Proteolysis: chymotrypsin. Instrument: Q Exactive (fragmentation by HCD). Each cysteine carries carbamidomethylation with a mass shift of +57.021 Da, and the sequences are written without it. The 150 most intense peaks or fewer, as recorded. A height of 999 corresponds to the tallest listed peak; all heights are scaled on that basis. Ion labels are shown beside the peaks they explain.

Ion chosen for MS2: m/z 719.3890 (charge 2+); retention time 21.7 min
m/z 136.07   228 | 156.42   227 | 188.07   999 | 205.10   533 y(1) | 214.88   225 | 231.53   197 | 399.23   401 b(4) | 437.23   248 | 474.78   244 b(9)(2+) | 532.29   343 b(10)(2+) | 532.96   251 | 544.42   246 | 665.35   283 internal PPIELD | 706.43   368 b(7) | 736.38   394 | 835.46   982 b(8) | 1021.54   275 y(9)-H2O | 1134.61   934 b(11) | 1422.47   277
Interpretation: KQAAPPIELDAVW 0.99
Mods: none; Error: -2.0 ppm; Backbone bonds with an ion: 7 of 12; Stretches of unproven order: K1-A4, P5-I7